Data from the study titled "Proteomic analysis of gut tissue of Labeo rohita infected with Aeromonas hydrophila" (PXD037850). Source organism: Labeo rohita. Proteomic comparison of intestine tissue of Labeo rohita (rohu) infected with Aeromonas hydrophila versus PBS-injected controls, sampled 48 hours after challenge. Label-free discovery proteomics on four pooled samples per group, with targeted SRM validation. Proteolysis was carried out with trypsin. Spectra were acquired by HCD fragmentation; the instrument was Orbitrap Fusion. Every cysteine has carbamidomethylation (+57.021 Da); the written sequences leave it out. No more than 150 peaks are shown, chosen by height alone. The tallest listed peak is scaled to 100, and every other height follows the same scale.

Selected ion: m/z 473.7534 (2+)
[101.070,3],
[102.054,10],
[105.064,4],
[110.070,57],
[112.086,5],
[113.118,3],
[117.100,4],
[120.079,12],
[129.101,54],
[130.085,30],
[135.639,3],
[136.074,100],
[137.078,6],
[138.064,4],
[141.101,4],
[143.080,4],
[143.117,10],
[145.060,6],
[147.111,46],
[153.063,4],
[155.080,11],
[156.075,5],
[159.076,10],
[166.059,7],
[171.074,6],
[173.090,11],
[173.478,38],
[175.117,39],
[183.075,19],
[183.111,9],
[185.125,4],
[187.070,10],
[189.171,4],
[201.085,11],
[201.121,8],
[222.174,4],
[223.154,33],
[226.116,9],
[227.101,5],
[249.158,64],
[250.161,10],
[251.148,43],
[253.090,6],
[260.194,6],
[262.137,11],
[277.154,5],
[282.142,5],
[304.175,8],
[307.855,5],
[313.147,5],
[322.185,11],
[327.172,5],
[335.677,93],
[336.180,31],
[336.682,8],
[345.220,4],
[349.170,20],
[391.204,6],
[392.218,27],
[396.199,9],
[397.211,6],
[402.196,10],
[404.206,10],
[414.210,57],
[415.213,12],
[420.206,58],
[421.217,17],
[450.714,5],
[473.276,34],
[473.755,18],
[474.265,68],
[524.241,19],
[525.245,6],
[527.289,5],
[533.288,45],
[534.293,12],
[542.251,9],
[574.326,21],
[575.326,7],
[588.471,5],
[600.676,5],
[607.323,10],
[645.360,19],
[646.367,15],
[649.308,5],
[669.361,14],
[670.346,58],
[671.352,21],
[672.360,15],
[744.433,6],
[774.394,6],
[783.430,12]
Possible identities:
1) YLHIASDK [0.99]
Mods: none | Theoretical neutral mass: 945.4920 Da | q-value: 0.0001 | Source protein: Amine oxidase (ROHU_015415, A0A498NNS7) | Position in protein: 539-546 | Organism: Labeo rohita | Neutral mass: 945.492 Da | Order not shown by the fragments: none
Peak labels: imm(H) 110.070; y1-18 129.101; y1-17 130.085; imm(Y) 136.074; imm(Y) iso1 137.078; y1 147.111; AS internal 159.076; LH-28 internal 223.154; a2 249.158; a2 iso1 250.161; LH internal 251.148; y2 262.137; b2 277.154; HIA internal 322.185; y6^2 335.677; y6^2 iso1 336.180; y6^2 iso2 336.682; y3 349.170; y7^2 392.218; b3-18 396.199; y4-18 402.196; b3 414.210; b3 iso1 415.213; y4 420.206; b4 527.289; y5 533.288; y5 iso1 534.293; y6 670.346; y6 iso1 671.352; y6 iso2 672.360; y7 783.430